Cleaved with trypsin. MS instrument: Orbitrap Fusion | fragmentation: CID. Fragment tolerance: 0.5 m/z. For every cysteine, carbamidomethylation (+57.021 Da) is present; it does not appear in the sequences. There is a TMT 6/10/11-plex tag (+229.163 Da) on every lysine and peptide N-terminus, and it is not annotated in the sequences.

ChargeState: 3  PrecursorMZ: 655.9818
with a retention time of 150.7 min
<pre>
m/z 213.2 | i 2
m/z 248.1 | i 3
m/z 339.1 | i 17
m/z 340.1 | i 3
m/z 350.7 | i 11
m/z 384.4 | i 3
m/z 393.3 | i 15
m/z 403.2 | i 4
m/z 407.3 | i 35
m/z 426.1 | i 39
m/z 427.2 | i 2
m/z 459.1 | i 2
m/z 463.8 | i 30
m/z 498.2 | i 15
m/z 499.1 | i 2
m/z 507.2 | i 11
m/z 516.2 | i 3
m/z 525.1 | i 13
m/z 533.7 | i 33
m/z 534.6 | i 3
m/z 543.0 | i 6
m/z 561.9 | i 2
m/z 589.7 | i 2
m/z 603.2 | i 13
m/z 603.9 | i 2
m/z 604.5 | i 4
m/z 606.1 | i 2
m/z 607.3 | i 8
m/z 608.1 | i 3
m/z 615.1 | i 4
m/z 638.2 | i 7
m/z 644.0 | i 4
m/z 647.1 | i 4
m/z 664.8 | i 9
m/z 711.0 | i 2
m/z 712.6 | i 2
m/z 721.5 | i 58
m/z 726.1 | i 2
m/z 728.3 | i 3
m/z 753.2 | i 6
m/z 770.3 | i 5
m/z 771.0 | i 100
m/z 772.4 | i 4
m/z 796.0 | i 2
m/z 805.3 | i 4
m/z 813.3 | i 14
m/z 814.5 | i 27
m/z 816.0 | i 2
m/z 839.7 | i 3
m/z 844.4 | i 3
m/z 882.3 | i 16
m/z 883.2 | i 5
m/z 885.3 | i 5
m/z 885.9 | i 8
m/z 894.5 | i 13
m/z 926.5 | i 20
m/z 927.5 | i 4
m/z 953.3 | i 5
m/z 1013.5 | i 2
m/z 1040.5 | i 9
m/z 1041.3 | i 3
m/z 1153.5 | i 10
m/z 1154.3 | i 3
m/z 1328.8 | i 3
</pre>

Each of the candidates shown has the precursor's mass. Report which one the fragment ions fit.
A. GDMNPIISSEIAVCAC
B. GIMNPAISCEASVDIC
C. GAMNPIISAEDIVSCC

C, peptide GAMNPIISAEDIVSCC. Matches among the b and y ions: 2 for A, 8 for B and 14 for C.

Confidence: 0.99
Ion assignments: [(339.1, "y2"), (426.1, "y3"), (525.1, "y4"), (638.2, "y5"), (753.2, "y6"), (882.3, "y7"), (953.3, "y8"), (1040.5, "y9"), (1153.5, "y10"), (603.2, "b4"), (350.7, "b5++"), (813.3, "b6"), (407.3, "b6++"), (926.5, "b7"), (463.8, "b7++"), (1013.5, "b8"), (543.0, "b9++"), (607.3, "b10++"), (1328.8, "b11"), (664.8, "b11++"), (721.5, "b12++"), (771.0, "b13++"), (814.5, "b14++"), (894.5, "b15++"), (498.2, "b8-H2O++"), (533.7, "b9-H2O++"), (507.2, "y4-H2O or b8++"), (427.2, "y3 isotope"), (883.2, "y7 isotope"), (927.5, "b7 isotope"), (1041.3, "y9 isotope"), (1154.3, "y10 isotope")]